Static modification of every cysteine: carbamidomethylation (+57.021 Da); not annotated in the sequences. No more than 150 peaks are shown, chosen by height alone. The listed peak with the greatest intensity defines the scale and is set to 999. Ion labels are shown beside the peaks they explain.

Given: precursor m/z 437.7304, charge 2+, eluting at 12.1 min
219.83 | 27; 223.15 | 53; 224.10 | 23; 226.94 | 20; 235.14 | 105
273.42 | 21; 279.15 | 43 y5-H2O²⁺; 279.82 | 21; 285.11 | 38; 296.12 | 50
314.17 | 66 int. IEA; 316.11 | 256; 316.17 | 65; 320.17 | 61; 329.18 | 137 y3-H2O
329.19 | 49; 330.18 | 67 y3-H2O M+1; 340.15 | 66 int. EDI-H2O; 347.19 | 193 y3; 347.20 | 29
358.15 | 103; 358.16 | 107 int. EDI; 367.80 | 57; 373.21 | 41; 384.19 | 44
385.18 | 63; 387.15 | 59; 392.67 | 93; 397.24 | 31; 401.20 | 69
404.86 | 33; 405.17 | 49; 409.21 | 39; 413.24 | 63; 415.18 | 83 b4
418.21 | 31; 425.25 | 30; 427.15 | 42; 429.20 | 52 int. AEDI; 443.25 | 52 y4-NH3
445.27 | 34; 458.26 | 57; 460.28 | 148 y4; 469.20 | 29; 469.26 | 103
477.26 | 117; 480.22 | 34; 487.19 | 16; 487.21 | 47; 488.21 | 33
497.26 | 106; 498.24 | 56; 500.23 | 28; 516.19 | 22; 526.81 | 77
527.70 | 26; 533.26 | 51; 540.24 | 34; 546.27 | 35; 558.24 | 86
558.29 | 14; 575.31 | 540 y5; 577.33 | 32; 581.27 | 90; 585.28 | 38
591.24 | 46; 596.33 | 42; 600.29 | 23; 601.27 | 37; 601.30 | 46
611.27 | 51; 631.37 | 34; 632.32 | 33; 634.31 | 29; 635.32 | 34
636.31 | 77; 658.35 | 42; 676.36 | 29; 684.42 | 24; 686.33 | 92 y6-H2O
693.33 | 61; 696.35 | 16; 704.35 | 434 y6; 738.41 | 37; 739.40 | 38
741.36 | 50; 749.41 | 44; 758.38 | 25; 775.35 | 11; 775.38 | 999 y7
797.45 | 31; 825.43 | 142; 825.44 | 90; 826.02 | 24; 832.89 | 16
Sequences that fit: {"VAEDIEAK": 0.99}
Modified residues: none
Monoisotopic mass: 873.4444 Da
Error: +2.2 ppm
Bond coverage: 5 of 7
Taxon: Brucella abortus
Neutral mass: 873.446 Da
Order not shown by the fragments: E6-K8

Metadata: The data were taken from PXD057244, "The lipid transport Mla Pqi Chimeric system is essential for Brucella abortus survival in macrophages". Organism(s): Brucella abortus. Experimental condition: material: cell lysate; extract: Strep-tag affinity pull-down of MpcA (MagStrep XT beads). Proteolysis: trypsin. Run on timsTOF Pro.